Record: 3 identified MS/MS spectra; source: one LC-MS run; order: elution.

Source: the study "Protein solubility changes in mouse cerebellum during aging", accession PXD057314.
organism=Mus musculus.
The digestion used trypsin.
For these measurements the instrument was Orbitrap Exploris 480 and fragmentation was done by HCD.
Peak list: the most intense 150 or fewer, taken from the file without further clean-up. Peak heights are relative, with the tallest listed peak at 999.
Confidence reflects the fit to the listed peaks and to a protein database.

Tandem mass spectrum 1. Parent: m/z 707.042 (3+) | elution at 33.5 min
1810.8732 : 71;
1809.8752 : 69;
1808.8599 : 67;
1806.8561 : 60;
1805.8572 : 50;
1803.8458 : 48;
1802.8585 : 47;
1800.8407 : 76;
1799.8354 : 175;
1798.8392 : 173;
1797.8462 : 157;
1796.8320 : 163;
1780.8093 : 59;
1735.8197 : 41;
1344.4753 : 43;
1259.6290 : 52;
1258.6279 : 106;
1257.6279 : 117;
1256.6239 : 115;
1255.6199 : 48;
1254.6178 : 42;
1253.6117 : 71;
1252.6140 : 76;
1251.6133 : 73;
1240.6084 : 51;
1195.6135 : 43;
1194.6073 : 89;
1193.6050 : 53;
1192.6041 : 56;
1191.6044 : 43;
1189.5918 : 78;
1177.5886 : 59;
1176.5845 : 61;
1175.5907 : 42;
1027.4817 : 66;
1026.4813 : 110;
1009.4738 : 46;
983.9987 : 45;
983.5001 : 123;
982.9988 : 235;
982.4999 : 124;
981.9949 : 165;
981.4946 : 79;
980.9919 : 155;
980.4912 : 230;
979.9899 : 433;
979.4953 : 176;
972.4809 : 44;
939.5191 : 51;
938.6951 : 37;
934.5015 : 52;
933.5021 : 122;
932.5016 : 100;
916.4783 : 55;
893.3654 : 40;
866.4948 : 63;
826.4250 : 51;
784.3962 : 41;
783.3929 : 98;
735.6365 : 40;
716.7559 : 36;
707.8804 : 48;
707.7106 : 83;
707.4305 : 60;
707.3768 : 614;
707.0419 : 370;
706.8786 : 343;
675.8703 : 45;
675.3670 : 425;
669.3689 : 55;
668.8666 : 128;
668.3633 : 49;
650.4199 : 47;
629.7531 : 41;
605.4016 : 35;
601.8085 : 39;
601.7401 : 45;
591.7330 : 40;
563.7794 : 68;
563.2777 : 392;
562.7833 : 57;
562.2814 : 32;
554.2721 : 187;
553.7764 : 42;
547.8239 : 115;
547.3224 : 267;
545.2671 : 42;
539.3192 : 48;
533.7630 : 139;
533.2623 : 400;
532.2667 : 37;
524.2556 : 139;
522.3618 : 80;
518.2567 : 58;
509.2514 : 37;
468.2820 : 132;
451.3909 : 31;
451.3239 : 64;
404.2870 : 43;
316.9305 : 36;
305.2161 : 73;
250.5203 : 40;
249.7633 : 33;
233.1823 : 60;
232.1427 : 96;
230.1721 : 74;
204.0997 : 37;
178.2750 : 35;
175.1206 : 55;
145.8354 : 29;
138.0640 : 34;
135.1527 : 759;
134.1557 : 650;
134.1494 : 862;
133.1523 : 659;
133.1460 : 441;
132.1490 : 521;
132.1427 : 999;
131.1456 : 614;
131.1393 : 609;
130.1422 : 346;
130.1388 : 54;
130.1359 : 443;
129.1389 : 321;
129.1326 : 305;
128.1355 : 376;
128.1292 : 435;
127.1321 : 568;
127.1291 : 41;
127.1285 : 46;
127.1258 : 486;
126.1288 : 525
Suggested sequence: [TMTpro]-YAEDQDARSEQAK[TMTpro]
P(correct): 0.99
PTMs: a TMTpro tag on the N-terminus and a TMTpro tag on K13
Formula: C77[13C]14H145N21[15N]4O32
Calculated mass: 2118.0839 Da
Bond coverage: 9 of 12
Protein: E3 ubiquitin-protein ligase Praja-1 (Pja1, O55176)
Location: 274-286
Explained peaks:
tag reporter	126.13
tag reporter	127.13
tag reporter	127.13
tag reporter	127.13
tag reporter	127.13
tag reporter	128.13
tag reporter	128.14
tag reporter	129.13
tag reporter	129.14
tag reporter	130.14
tag reporter	130.14
tag reporter	130.14
tag reporter	131.14
tag reporter	131.15
tag reporter	132.14
tag reporter	132.15
tag reporter	133.15
tag reporter	133.15
tag reporter	134.15
tag reporter	134.16
tag reporter	135.15
cleaved tag	305.22
y1+	451.32
b1+	468.28
y2+	522.36
b2+	539.32
y7++	547.32
y7++ iso1	547.82
y3+	650.42
b3+	668.36
y9++	668.87
y9++ iso1	669.37
prec+++	707.04
prec+++ iso1	707.38
prec+++ iso2	707.71
b4+	783.39
b4+ iso1	784.40
y12++	826.43
y5+	866.49
b6+	1026.48
b6+ iso1	1027.48

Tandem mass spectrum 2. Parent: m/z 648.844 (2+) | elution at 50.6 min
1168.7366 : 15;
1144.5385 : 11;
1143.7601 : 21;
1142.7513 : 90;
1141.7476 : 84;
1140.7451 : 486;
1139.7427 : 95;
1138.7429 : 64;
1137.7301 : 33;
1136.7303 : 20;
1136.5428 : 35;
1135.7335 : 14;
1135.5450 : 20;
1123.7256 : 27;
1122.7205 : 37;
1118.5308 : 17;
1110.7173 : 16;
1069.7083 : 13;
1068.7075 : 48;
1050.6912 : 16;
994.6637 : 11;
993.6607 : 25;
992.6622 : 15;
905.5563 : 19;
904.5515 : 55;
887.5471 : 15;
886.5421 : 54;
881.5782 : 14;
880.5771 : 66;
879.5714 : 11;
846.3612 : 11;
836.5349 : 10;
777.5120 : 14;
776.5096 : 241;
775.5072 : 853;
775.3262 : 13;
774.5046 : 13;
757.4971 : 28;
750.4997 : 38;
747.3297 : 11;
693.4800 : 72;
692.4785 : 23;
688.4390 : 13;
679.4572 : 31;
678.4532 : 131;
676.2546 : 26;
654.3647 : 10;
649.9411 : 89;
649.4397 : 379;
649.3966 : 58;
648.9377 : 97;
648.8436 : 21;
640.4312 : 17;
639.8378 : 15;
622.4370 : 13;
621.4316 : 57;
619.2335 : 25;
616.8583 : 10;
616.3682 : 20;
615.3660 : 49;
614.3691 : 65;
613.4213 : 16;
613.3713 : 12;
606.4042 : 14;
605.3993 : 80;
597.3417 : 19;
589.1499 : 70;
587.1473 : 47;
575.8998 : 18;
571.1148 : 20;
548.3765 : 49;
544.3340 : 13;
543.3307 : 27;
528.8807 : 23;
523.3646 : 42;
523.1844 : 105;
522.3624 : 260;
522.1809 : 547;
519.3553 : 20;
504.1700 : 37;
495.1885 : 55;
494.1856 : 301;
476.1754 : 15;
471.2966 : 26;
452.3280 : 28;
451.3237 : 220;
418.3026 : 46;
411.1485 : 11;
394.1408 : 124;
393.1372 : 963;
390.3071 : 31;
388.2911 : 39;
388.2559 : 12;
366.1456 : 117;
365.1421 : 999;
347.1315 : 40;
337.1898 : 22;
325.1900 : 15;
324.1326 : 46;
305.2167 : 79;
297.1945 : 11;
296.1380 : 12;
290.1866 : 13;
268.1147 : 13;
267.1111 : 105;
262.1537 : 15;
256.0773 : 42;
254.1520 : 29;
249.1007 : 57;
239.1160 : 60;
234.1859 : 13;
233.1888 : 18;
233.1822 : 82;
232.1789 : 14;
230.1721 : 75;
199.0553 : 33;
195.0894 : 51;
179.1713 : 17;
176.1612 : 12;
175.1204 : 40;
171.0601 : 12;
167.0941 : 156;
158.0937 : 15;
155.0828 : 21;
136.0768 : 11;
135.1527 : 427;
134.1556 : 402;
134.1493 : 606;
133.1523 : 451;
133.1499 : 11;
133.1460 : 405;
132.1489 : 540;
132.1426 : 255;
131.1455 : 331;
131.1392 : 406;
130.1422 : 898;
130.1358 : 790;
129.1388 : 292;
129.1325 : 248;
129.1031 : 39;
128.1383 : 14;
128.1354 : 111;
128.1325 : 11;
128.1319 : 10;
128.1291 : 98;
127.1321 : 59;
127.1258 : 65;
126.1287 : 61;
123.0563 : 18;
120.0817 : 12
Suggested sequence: [Acetyl]-M[Oxidation]VEEEVAK[TMTpro]
P(correct): 0.90
PTMs: acetylation on the N-terminus, oxidation on M1 and a TMTpro tag on K8
Formula: C49[13C]7H94N10[15N]2O20S
Calculated mass: 1295.6604 Da
Bond coverage: 3 of 7
Protein: Doublesex- and mab-3-related transcription factor C1 (Dmrtc1, Q9D9R7)
Location: 1-8
Explained peaks:
tag reporter	126.13
tag reporter	127.13
tag reporter	127.13
tag reporter	128.13
tag reporter	128.13
tag reporter	128.13
tag reporter	128.14
tag reporter	128.14
tag reporter	129.13
tag reporter	129.14
tag reporter	130.14
tag reporter	130.14
tag reporter	131.14
tag reporter	131.15
tag reporter	132.14
tag reporter	132.15
tag reporter	133.15
tag reporter	133.15
tag reporter	133.15
tag reporter	134.15
tag reporter	134.16
tag reporter	135.15
cleaved tag	305.22
y1+	451.32
y1+ iso1	452.33
y2+	522.36
y2+ iso1	523.36
y3+	621.43
y3+ iso1	622.44
prec-H2O++	639.84
prec++	648.84
b5+	676.25
a6+	747.33
b6+	775.33
b7+	846.36

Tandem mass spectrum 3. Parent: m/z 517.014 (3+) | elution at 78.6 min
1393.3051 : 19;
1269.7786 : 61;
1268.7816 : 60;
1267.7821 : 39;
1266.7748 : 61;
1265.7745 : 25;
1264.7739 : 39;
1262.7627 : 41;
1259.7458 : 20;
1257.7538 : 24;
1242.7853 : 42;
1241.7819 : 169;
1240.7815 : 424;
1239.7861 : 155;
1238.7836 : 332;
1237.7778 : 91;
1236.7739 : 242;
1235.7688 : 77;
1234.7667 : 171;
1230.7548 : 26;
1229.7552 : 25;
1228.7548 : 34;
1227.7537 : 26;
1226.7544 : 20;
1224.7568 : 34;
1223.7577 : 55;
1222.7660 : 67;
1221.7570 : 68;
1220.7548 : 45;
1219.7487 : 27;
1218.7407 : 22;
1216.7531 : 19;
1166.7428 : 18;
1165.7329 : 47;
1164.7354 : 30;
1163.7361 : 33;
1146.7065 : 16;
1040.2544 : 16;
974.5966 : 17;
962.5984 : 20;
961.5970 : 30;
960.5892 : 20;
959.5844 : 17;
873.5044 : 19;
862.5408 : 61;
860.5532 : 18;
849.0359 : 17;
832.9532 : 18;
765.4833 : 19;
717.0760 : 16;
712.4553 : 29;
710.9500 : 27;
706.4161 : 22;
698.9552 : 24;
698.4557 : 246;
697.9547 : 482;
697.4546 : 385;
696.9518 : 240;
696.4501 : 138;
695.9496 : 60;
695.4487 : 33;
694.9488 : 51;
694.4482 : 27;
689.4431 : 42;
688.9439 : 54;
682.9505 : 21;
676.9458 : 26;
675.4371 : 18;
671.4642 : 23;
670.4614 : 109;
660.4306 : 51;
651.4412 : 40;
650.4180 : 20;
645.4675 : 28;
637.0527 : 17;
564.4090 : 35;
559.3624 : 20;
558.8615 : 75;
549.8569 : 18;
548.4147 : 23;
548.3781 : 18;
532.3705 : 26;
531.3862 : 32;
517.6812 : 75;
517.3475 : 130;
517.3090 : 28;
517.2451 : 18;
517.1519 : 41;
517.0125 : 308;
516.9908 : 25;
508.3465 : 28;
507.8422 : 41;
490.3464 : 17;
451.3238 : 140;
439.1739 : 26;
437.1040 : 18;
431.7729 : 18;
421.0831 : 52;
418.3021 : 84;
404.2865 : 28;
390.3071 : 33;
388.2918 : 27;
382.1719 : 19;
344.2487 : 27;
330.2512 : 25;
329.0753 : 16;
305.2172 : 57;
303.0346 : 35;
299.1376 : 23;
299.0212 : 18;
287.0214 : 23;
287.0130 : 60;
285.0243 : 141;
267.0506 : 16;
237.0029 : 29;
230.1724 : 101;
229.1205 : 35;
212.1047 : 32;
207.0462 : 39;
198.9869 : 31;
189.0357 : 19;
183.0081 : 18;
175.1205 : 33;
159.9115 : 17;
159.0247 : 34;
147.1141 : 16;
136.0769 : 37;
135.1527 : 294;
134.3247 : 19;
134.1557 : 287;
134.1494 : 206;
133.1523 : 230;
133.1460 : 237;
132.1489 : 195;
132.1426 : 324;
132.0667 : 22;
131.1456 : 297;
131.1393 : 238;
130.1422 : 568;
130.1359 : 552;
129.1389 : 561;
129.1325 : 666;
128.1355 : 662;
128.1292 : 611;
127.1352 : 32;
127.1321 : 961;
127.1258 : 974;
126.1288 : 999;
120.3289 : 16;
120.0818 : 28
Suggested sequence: [TMTpro]-LLRPNSLK[TMTpro]
P(correct): 0.90
PTMs: a TMTpro tag on the N-terminus and a TMTpro tag on K8
Formula: C58[13C]14H127N15[15N]4O17
Calculated mass: 1548.0008 Da
Bond coverage: 7 of 7
Protein: MAP kinase-activating death domain protein (Madd, Q80U28)
Location: 807-814
Explained peaks:
tag reporter	126.13
tag reporter	127.13
tag reporter	127.13
tag reporter	127.14
tag reporter	128.13
tag reporter	128.14
tag reporter	129.13
tag reporter	129.14
tag reporter	130.14
tag reporter	130.14
tag reporter	131.14
tag reporter	131.15
tag reporter	132.14
tag reporter	132.15
tag reporter	133.15
tag reporter	133.15
tag reporter	134.15
tag reporter	134.16
tag reporter	135.15
cleaved tag	305.22
b3++	344.25
a1+	390.31
b1+	418.30
y5++	431.77
y1+	451.32
prec+++	517.01
b2+	531.39
b7++	549.86
y2+	564.41
y3+	651.44
b3-NH3+	670.46
b3-NH3+ iso1	671.46
y4+	765.48
y5+	862.54